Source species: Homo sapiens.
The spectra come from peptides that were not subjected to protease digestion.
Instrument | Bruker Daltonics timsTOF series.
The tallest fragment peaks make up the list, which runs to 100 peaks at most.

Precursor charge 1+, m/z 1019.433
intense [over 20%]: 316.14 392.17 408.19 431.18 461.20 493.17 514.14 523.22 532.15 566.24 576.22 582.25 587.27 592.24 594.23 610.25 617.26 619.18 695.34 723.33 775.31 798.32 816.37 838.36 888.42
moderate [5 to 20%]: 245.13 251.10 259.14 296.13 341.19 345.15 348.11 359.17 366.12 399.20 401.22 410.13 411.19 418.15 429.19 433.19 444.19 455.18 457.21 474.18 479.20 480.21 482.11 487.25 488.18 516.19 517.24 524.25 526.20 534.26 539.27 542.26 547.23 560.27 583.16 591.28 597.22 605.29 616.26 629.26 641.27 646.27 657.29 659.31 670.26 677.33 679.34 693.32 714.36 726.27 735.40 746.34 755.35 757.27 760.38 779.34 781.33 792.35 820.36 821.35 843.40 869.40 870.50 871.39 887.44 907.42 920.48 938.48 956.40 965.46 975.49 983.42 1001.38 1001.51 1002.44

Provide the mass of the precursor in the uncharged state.
M = (m/z − 1.00728) × 1 = 1018.426 Da.

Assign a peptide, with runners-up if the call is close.
MIYDSLDY
Probability: 99%

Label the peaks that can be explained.
y6 (775.31), b2 (245.13), b3 (408.19), b4 (523.22), b5 (610.25), b6 (723.33), b7 (838.36), y3-H2O (392.17), y5-H2O (594.23), b5-H2O (592.24), b7-H2O (820.36), a5 (582.25), a6 (695.34), internal YDS-H2O (348.11), internal YDS (366.12), internal DSLD (431.18)